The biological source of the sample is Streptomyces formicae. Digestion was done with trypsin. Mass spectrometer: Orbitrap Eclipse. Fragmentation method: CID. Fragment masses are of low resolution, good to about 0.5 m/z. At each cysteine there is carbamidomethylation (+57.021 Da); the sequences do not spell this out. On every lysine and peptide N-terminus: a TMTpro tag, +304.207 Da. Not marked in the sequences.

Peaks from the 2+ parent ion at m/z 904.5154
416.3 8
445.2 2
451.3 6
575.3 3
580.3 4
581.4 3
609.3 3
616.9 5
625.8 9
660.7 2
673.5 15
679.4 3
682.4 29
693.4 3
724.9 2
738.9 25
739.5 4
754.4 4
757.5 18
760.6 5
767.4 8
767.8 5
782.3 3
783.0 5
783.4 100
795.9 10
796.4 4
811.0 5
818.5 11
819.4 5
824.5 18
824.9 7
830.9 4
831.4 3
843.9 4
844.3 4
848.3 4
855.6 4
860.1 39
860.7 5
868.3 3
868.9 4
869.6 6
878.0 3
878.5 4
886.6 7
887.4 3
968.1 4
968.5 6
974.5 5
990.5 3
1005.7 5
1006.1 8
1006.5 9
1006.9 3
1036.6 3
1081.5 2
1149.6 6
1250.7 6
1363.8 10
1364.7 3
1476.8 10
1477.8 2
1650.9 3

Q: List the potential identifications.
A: RLEDAFLTLIGGGAA
ID confidence: secure, 99%

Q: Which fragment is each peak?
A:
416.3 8 unknown
445.2 2 y6
451.3 6 unknown
575.3 3 unknown
580.3 4 unknown
581.4 3 unknown
609.3 3 unknown
616.9 5 unknown
625.8 9 b8^2
660.7 2 unknown
673.5 15 b9-H2O^2
679.4 3 unknown
682.4 29 b9^2
693.4 3 unknown
724.9 2 unknown
738.9 25 b10^2
739.5 4 unknown
754.4 4 y9-H2O
757.5 18 unknown
760.6 5 unknown
767.4 8 b11^2
767.8 5 unknown
782.3 3 unknown
783.0 5 unknown
783.4 100 unknown
795.9 10 b12^2
796.4 4 unknown
811.0 5 unknown
818.5 11 b4
819.4 5 b4 iso1
824.5 18 b13^2
824.9 7 unknown
830.9 4 unknown
831.4 3 unknown
843.9 4 unknown
844.3 4 unknown
848.3 4 unknown
855.6 4 unknown
860.1 39 b14^2
860.7 5 unknown
868.3 3 unknown
868.9 4 unknown
869.6 6 unknown
878.0 3 unknown
878.5 4 unknown
886.6 7 unknown
887.4 3 unknown
968.1 4 unknown
968.5 6 unknown
974.5 5 unknown
990.5 3 y11
1005.7 5 unknown
1006.1 8 unknown
1006.5 9 unknown
1006.9 3 unknown
1036.6 3 b6
1081.5 2 unknown
1149.6 6 b7
1250.7 6 b8
1363.8 10 b9
1364.7 3 b9 iso1
1476.8 10 b10
1477.8 2 b10 iso1
1650.9 3 unknown

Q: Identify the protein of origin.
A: Methionine ABC transporter ATP-binding protein (KY5_2879c, A0A291Q8T1), residues 888 to 902.